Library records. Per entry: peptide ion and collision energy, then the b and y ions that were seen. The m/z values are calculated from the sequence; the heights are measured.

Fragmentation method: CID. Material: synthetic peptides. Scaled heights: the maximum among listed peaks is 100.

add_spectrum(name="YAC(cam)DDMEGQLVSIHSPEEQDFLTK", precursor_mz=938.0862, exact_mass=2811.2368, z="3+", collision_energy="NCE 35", mz_values=[361.245, 376.203, 395.138, 505.245, 508.313, 510.165, 553.772, 597.288, 623.340, 625.192, 665.817, 722.359, 751.398, 756.233, 765.875, 810.345, 815.410, 871.952, 880.441, 885.275, 902.387, 942.297, 966.909, 1009.484, 1029.013, 1031.430, 1070.355, 1095.459, 1106.536, 1152.973, 1183.439, 1193.568, 1209.560, 1282.508, 1330.627, 1369.540, 1482.624, 1530.743], intensity_values=[1, 1, 9, 1, 10, 6, 2, 2, 2, 7, 19, 6, 4, 5, 100, 7, 30, 30, 4, 15, 7, 1, 3, 1, 57, 5, 7, 10, 20, 22, 7, 15, 83, 32, 10, 1, 2, 2], ion=["y3", "y6 2+", "b3", "y8 2+", "y4", "b4", "y9 2+", "y10 2+", "y5", "b5", "y11 2+", "y12 2+", "y6", "b6", "y13 2+", "b14 2+", "y14 2+", "y15 2+", "y7", "b7", "b16 2+", "b8", "b17 2+", "y8", "y18 2+", "b18 2+", "b9", "b19 2+", "y9", "b20 2+", "b10", "y10", "y21 2+", "b11", "y11", "b12", "b13", "y13"])

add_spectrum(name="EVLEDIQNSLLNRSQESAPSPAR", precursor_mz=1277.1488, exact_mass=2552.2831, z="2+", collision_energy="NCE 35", mz_values=[430.241, 471.245, 527.294, 586.272, 593.302, 598.331, 650.324, 685.363, 699.356, 706.866, 762.904, 763.408, 806.924, 814.405, 827.415, 863.945, 870.450, 927.974, 934.971, 941.457, 942.464, 978.487, 984.516, 1028.490, 1029.496, 1042.030, 1106.551, 1141.573, 1154.574, 1163.093, 1185.597, 1190.093, 1212.628, 1254.658, 1299.640, 1368.701, 1412.724, 1524.802, 1525.808, 1611.834, 1612.840, 1739.892, 1854.942, 1868.935, 1955.967], intensity_values=[1, 1, 4, 1, 1, 3, 1, 13, 1, 1, 1, 1, 3, 2, 1, 1, 1, 1, 1, 1, 2, 1, 100, 1, 8, 18, 2, 1, 1, 1, 1, 1, 10, 1, 1, 1, 1, 2, 2, 1, 1, 1, 1, 6, 1], ion=["y4", "b4", "y5", "b5", "y11 2+", "y6", "y12 2+", "y7", "b6", "y13 2+", "b13 2+", "y14 2+", "y15 2+", "y8", "b7", "y16 2+", "b15 2+", "y17 2+", "b16 2+", "b8", "y9", "b17 2+", "y18 2+", "b9", "y10", "y19 2+", "y20 2+", "b10", "b21 2+", "y21 2+", "y11", "b22 2+", "y22 2+", "b11", "y12", "b12", "y13", "b13", "y14", "b14", "y15", "b15", "y17", "b16", "b17"])

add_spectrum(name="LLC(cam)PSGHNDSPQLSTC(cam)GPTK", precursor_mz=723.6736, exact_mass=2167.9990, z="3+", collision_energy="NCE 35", mz_values=[227.175, 248.160, 332.160, 345.213, 375.676, 383.189, 387.206, 402.235, 432.218, 440.211, 484.259, 496.247, 497.724, 541.240, 544.774, 562.265, 571.291, 588.290, 589.767, 628.312, 645.803, 653.796, 663.313, 702.825, 710.338, 750.345, 753.854, 765.371, 771.354, 799.865, 804.378, 843.381, 863.429, 879.414, 884.393, 891.907, 912.904, 971.923, 991.488, 994.441, 1011.954, 1028.465, 1081.473, 1088.541, 1175.573, 1290.599, 1306.584, 1404.642, 1506.701], intensity_values=[5, 1, 1, 2, 2, 1, 24, 4, 2, 1, 1, 1, 1, 8, 37, 6, 2, 10, 2, 2, 6, 24, 13, 8, 27, 33, 6, 2, 2, 5, 2, 3, 21, 1, 5, 100, 2, 62, 6, 3, 4, 3, 18, 7, 2, 1, 1, 1, 1], ion=["b2", "y2", "y6 2+", "y3", "y7 2+", "b7 2+", "b3", "y4", "y8 2+", "b8 2+", "b4", "y9 2+", "b9 2+", "b10 2+", "y10 2+", "y5", "b5", "y11 2+", "b11 2+", "b6", "y12 2+", "b12 2+", "y6", "y13 2+", "b13 2+", "y7", "b14 2+", "b7", "y14 2+", "y15 2+", "b15 2+", "y16 2+", "y8", "b8", "b16 2+", "y17 2+", "b17 2+", "y18 2+", "y9", "b9", "b19 2+", "y19 2+", "b10", "y10", "y11", "y12", "b12", "y13", "b14"])

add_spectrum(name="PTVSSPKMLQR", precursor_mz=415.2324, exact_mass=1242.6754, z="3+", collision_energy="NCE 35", mz_values=[152.092, 175.119, 199.108, 208.634, 274.155, 298.176, 303.178, 338.202, 349.198, 385.208, 386.729, 430.245, 471.260, 472.240, 473.761, 523.295, 535.289, 547.302, 569.293, 573.819, 675.397, 697.388, 772.450, 828.428, 859.482, 941.512, 946.514], intensity_values=[1, 8, 14, 1, 5, 2, 6, 3, 4, 4, 29, 13, 2, 5, 25, 97, 2, 33, 4, 100, 3, 4, 6, 1, 1, 1, 2], ion=["y2 2+", "y1", "b2", "y3 2+", "y4 2+", "b3", "y2", "y5 2+", "b7 2+", "b4", "y6 2+", "y7 2+", "b9 2+", "b5", "y8 2+", "y9 2+", "b10 2+", "y4", "b6", "y10 2+", "y5", "b7", "y6", "b8", "y7", "b9", "y8"])

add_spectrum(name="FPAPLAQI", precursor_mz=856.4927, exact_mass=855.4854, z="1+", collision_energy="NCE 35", mz_values=[245.128, 260.160, 316.166, 331.198, 413.218, 526.302, 541.334, 597.340, 612.372, 709.424, 725.398], intensity_values=[1, 2, 3, 5, 1, 16, 100, 36, 19, 6, 51], ion=["b2", "y2", "b3", "y3", "b4", "b5", "y5", "b6", "y6", "y7", "b7"])

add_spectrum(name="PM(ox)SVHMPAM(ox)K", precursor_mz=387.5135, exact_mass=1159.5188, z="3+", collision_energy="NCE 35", mz_values=[147.113, 183.096, 231.623, 245.095, 284.631, 294.148, 297.143, 332.127, 350.151, 365.185, 365.672, 415.207, 431.196, 434.196, 458.723, 462.238, 507.714, 532.240, 568.255, 593.279, 699.295, 730.337, 796.348, 867.385], intensity_values=[2, 1, 20, 4, 78, 3, 15, 1, 51, 8, 8, 2, 8, 4, 22, 100, 6, 9, 60, 15, 5, 1, 1, 1], ion=["y1", "y3 2+", "y4 2+", "b2", "b5 2+", "y2", "y5 2+", "b3", "b6 2+", "y3", "y6 2+", "y7 2+", "b4", "b8 2+", "y8 2+", "y4", "b9 2+", "y9 2+", "b5", "y5", "b6", "y6", "b7", "b8"])

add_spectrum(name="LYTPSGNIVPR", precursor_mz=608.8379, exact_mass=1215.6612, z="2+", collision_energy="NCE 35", mz_values=[175.119, 272.172, 277.155, 299.687, 328.198, 371.240, 371.714, 378.202, 420.240, 470.764, 475.255, 484.324, 552.296, 562.287, 598.367, 619.309, 655.389, 733.352, 742.421, 839.473, 846.436, 940.521, 945.504, 1042.557, 1103.584], intensity_values=[1, 19, 19, 1, 1, 10, 10, 43, 32, 76, 1, 2, 2, 1, 1, 1, 4, 1, 8, 100, 3, 37, 13, 1, 1], ion=["y1", "y2", "b2", "y5 2+", "y6 2+", "y3", "y7 2+", "b3", "y8 2+", "y9 2+", "b4", "y4", "y10 2+", "b5", "y5", "b6", "y6", "b7", "y7", "y8", "b8", "y9", "b9", "b10", "y10"])

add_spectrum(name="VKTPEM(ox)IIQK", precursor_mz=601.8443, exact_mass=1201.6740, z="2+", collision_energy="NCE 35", mz_values=[228.171, 275.171, 278.160, 329.218, 388.255, 389.212, 408.220, 426.271, 464.762, 488.263, 501.340, 528.792, 552.310, 555.314, 648.375, 702.349, 777.417, 815.433, 874.470, 928.517, 975.518, 1056.576, 1103.613], intensity_values=[32, 3, 1, 21, 2, 1, 1, 1, 1, 14, 3, 2, 9, 3, 6, 1, 2, 3, 99, 7, 100, 10, 1], ion=["b2", "y2", "b5 2+", "b3", "y3", "y6 2+", "b7 2+", "b4", "b8 2+", "y8 2+", "y4", "b9 2+", "y9 2+", "b5", "y5", "b6", "y6", "b7", "y7", "b8", "y8", "b9", "y9"])